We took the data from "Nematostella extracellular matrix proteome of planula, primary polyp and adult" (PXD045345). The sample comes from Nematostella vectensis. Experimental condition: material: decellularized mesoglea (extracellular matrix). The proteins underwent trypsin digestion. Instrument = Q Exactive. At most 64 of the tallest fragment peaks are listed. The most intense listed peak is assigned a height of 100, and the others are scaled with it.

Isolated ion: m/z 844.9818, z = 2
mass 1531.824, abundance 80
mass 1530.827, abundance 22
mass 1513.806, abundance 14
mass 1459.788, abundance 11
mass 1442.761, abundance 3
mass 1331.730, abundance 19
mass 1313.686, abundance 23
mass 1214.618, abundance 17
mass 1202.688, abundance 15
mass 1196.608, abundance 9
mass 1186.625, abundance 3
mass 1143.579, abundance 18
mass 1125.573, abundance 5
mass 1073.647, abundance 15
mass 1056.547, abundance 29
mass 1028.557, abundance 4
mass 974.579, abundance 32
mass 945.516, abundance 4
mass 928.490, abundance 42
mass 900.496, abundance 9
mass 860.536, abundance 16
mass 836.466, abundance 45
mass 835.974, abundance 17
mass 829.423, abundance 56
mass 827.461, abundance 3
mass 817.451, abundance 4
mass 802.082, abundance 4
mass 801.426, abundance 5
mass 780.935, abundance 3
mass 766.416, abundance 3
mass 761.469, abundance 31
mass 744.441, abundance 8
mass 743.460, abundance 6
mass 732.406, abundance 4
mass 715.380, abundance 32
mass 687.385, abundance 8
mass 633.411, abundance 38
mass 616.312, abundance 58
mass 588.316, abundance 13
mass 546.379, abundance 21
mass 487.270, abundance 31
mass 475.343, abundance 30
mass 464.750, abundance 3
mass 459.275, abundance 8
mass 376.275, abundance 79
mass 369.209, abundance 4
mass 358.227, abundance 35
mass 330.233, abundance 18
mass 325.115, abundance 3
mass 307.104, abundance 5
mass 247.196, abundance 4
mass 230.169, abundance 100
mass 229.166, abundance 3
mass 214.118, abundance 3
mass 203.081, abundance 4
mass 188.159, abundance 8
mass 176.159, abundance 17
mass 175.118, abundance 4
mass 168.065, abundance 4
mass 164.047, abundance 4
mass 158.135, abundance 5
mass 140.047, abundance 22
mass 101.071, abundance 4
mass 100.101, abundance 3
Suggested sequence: [TMT6plex]-QEEVNVQSAVK[TMT6plex] - 0.99
Formula: C67[13C]8H127N17[15N]2O24
Calculated mass: 1687.9510 Da
Precursor mass error: -1.2 ppm
Share of listed intensity explained: 79%
Backbone bonds with an ion: 10 of 10
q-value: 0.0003
Protein: Microtubule-actin cross-linking factor 1 (NEMVEDRAFT_v1g189121, A7SF35)
Species: Nematostella vectensis
Neutral mass: 1687.949 Da
Residues the ladder does not order: none
Peaks accounted for:
Imm-Q	101.071
VN internal	214.118
intact tag	230.169
a1	330.233
b1	358.227
y1	376.275
a2	459.275
y2	475.343
b2	487.270
y3	546.379
a3	588.316
b3	616.312
y4	633.411
a4	687.385
b4	715.380
y5-H2O	743.460
y5-NH3	744.441
y5	761.469
a5	801.426
b5	829.423
precursor-H2O^2+	835.974
precursor-NH3^2+	836.466
y6	860.536
a6	900.496
b6	928.490
y7	974.579
a7	1028.557
b7	1056.547
y8	1073.647
b8-H2O	1125.573
b8	1143.579
a9	1186.625
b9-H2O	1196.608
y9	1202.688
b9	1214.618
b10	1313.686
y10	1331.730